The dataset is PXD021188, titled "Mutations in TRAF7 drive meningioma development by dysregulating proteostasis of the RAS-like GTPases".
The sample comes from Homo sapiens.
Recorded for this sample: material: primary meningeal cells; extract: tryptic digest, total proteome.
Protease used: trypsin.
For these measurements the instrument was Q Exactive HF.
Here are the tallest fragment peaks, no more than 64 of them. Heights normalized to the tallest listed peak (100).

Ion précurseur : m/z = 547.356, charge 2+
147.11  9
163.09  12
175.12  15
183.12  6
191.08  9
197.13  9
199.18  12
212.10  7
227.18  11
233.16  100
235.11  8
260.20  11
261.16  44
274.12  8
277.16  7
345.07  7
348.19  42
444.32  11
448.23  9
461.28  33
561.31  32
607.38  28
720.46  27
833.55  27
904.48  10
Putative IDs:
1. FLLLYALLK [99%]
Molecular formula: C57H92N10O11
Monoisotopic mass: 1092.6947 Da
Share of listed intensity explained: 75%
Backbone bonds with an ion: 6 of 8
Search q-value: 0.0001
Protein match: Probable ATP-dependent RNA helicase DDX56 (DDX56, Q9NY93)
Position in protein: 245-253
Neutral mass: 1092.697 Da
What each peak is:
233.16 a_2
261.16 b_2
348.19 int LYA
461.28 int LLYA
607.38 y_5
720.46 y_6
833.55 y_7
199.18 int LL-CO
444.32 y_4
260.20 y_2
227.18 int LL
147.11 y_1
235.11 int YA
277.16 int LY